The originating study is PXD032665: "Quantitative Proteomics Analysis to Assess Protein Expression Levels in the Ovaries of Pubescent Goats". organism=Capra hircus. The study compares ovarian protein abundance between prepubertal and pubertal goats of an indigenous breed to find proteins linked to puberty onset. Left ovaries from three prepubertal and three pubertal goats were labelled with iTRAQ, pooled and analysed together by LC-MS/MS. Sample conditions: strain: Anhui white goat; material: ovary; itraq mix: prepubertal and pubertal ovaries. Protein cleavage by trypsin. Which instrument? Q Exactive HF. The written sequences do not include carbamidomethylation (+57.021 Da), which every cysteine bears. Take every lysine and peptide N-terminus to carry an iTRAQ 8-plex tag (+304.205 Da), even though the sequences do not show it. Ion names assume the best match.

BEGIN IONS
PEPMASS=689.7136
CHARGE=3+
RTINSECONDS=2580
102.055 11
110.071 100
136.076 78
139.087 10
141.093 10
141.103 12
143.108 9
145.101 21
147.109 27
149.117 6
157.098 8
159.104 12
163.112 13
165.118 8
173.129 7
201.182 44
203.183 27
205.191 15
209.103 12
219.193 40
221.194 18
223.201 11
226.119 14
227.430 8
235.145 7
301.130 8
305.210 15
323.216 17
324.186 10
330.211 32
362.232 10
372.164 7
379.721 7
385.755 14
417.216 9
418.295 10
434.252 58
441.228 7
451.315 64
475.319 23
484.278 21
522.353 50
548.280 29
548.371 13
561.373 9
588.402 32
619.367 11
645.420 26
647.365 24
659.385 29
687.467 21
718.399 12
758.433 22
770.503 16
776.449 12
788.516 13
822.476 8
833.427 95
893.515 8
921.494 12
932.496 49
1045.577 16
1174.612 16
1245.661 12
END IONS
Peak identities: 451.315 [y1 +K], 522.353 [y2 +A], 330.211 [y3^2 +H], 822.476 [y4 +Y], 893.515 [y5 +A], 434.252 [b1 +E], 647.365 [b3 +NV], 718.399 [b4 +A], 833.427 [b5 +D], 932.496 [b6 +V], 1045.577 [b7 +L], 1174.612 [b8 +E], 1245.661 [b9 +A], 619.367 [a3], 209.103 [HA internal], 301.130 [YH internal], 372.164 [AYH internal], 102.055 [imm. E], 110.071 [imm. H], 136.076 [imm. Y], 305.210 [cleaved tag]
Possible peptides:
#1 ENVADVLEAYHAK - very high, 99%
Chemical formula: C78[13C]14H147N23[15N]2O28; Monoisotopic mass: 2066.1258 Da; Protein match: 3-hydroxyisobutyryl-CoA hydrolase (HIBCH, A0A452FTN3); Position in protein: 238-250; Taxon: Capra hircus; Precursor neutral mass: 2066.119 Da; Order taken from the database: N2-V3